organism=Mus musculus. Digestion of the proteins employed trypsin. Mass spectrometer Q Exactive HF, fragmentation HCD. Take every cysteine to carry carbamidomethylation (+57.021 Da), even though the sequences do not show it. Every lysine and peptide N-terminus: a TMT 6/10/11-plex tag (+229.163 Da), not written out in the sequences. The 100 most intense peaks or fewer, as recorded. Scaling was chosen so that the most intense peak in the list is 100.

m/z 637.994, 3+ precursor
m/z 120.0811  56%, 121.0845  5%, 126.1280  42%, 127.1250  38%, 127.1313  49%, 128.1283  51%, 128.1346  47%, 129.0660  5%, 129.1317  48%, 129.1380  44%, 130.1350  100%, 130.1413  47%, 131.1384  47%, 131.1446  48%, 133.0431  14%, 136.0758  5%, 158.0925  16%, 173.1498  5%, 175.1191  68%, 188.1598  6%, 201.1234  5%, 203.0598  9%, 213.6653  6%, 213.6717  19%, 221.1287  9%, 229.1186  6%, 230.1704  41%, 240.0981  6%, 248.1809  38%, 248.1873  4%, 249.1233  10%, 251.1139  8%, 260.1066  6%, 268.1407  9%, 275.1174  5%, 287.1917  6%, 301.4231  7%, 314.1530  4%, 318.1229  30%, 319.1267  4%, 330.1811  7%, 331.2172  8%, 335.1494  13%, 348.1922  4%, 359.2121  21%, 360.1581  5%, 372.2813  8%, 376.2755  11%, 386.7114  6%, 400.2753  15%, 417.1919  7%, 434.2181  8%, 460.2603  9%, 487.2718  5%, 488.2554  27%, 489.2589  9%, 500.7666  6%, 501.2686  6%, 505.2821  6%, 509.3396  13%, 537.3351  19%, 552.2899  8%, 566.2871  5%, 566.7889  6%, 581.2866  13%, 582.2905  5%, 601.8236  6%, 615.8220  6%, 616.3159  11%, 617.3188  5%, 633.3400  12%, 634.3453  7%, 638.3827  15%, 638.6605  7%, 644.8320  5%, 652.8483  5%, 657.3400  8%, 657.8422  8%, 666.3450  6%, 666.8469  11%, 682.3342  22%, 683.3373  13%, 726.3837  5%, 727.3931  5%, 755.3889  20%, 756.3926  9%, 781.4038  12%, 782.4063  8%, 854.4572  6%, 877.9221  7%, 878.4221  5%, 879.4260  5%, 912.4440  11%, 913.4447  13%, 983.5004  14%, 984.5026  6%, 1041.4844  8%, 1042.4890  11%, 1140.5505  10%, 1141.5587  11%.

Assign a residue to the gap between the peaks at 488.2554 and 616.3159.
Here the gap is 128.0605, a match for glutamine (Q) with its residue mass of 128.0586.

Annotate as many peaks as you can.
* 175.1191 = y(1) +R
* 335.1494 = y(2) +C
* 434.2181 = y(3) +V
* 581.2866 = y(4) +F
* 682.3342 = y(5) +T
* 781.4038 = y(6) +V
* 912.4440 = y(7) +M
* 1041.4844 = y(8) +E
* 1140.5505 = y(9) +V
* 359.2121 = b(1) +E
* 488.2554 = b(2) +E
* 616.3159 = b(3) +Q
* 386.7114 = b(4)^2 +R
* 500.7666 = b(6)^2 +VE
* 566.2871 = b(7)^2 +M
* 615.8220 = b(8)^2 +V
* 666.3450 = b(9)^2 +T
* 158.0925 = y(1)-NH3
* 318.1229 = y(2)-NH3
* 417.1919 = y(3)-NH3
* 755.3889 = b(4)-NH3
* 854.4572 = b(5)-NH3
* 983.5004 = b(6)-NH3
* 657.3400 = b(9)-H2O^2
* 331.2172 = a(1)
* 460.2603 = a(2)
* 201.1234 = internal VT
* 221.1287 = internal TF-CO
* 229.1186 = internal VE
* 249.1233 = internal TF
* 260.1066 = internal VC
* 330.1811 = internal VTF-H2O
* 348.1922 = internal VTF
* 360.1581 = internal VEM
* 120.0811 = F immonium
* 133.0431 = C(cam) immonium
* 230.1704 = cleaved tag
* 126.1280 = tag reporter
* 127.1250 = tag reporter
* 127.1313 = tag reporter
* 128.1283 = tag reporter
* 128.1346 = tag reporter
* 129.1317 = tag reporter
* 129.1380 = tag reporter
* 130.1350 = tag reporter
* 130.1413 = tag reporter
* 131.1384 = tag reporter
* 131.1446 = tag reporter
* 121.0845 = F immonium+i
* 319.1267 = y(2)-NH3+i
* 489.2589 = b(2)+i
* 501.2686 = b(6)^2+i
* 566.7889 = b(7)^2+i
* 582.2905 = y(4)+i
* 617.3188 = b(3)+i
* 657.8422 = b(9)-H2O^2+i
* 683.3373 = y(5)+i
* 756.3926 = b(4)-NH3+i
* 782.4063 = y(6)+i
* 984.5026 = b(6)-NH3+i
* 1141.5587 = y(9)+i

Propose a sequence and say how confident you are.
EEQRVEMVTFVCR - very strong, 99%

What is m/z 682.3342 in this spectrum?
Assignment for m/z 682.3342: y(5), i.e. the last 5 residues (TFVCR), charge 1+.

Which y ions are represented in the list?
y1, y2, y3, y4, y5, y6, y7, y8 and y9.